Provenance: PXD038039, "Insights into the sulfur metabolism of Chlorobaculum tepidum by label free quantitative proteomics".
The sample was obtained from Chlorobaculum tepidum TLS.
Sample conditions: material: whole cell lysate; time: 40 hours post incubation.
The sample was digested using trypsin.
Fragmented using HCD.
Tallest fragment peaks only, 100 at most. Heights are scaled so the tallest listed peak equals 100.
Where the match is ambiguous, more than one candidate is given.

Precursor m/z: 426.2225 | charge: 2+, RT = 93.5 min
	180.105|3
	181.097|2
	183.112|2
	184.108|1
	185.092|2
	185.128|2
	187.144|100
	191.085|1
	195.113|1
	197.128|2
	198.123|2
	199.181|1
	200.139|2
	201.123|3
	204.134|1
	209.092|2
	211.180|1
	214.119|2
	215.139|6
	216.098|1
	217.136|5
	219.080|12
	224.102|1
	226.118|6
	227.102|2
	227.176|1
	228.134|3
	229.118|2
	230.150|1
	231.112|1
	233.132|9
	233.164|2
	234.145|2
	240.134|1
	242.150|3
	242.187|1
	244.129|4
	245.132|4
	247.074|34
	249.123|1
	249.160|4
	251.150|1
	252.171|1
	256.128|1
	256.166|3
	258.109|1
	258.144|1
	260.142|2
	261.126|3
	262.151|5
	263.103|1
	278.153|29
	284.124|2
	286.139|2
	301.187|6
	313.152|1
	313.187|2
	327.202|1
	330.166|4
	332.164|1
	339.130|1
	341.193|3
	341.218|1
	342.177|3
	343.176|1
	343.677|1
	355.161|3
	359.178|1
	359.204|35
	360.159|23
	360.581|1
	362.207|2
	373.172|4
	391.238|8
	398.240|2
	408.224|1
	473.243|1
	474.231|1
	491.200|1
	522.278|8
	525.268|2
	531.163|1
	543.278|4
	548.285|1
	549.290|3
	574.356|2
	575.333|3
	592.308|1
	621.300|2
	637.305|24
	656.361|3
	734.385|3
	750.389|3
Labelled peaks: y2 +MK (278.153) | y3 +L (391.238) | y4 +M (522.278) | y5 +D (637.305) | y6 +I (750.389) | b2 +TI (215.139) | b3 +D (330.166) | y2-H2O (260.142) | y2-NH3 (261.126) | b2-H2O (197.128) | a2 (187.144) | int. ID-CO (201.123) | int. ML-CO (217.136) | int. DM-CO (219.080) | int. ID (229.118) | int. ML (245.132) | int. DM (247.074) | int. IDM (360.159) | int. IDML (473.243) | int. DMLM (491.200)
Interpretation: TIDMLMK
Probability: 99%
Alternatives: -
PTMs: none | Chemical formula: C36H66N8O11S2 | Theoretical neutral mass: 850.4292 Da | Mass error: +1.4 ppm | Intensity explained: 60% | Backbone bonds with an ion: 5 of 6
Probably co-isolated: GIDKELFDPSR (3+, m/z 426.22): y2 (262.151) | b3 (286.139) | y3 (359.204) | y4 (474.231) | b5 (543.278) | y5 (621.300) | b6 (656.361) | y6 (734.385)